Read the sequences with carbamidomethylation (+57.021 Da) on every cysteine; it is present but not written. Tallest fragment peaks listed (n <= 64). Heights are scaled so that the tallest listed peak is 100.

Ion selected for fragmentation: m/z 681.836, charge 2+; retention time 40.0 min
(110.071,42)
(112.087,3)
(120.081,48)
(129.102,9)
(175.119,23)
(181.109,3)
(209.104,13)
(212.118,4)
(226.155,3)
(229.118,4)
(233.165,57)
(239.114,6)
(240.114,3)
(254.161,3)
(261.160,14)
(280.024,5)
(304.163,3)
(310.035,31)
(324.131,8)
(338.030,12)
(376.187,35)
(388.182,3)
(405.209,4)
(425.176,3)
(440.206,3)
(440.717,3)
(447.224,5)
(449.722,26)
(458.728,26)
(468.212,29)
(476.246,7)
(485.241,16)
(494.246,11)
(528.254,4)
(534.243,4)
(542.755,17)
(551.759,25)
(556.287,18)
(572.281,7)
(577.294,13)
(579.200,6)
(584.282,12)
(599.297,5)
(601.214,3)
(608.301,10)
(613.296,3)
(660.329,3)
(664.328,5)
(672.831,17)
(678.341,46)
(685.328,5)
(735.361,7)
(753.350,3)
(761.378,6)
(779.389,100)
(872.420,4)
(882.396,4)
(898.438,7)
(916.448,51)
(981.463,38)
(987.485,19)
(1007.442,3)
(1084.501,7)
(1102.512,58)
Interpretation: FIDAHTTTATER
Posterior probability: 99%
Lower-ranked matches: nothing close
Modifications: none; Backbone bonds with an ion: 11 of 11; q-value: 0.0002
Identified fragments: 110.071 = immonium H | 112.087 = immonium R-17 | 120.081 = immonium F | 175.119 = y1 | 181.109 = AH-28 internal | 209.104 = AH internal | 229.118 = ID internal | 233.165 = a2 | 239.114 = HT internal | 261.160 = b2 | 304.163 = y2 | 324.131 = DAH internal | 376.187 = b3 | 388.182 = y3-17 | 405.209 = y3 | 425.176 = DAHT internal | 447.224 = b4 | 449.722 = y8-18^2+ | 458.728 = y8^2+ | 476.246 = y4 | 485.241 = y9-18^2+ | 494.246 = y9^2+ | 542.755 = y10-18^2+ | 551.759 = y10^2+ | 556.287 = a5 | 577.294 = y5 | 584.282 = b5 | 599.297 = y11-18^2+ | 608.301 = y11^2+ | 660.329 = y6-18 | 672.831 = precursor-18^2+ | 678.341 = y6 | 685.328 = b6 | 761.378 = y7-18 | 779.389 = y7 | 898.438 = y8-18 | 916.448 = y8 | 987.485 = y9 | 1084.501 = y10-18 | 1102.512 = y10

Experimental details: Enzymatic digestion was performed using trypsin. Acquisition details: instrument Orbitrap Exploris 480, fragmentation HCD.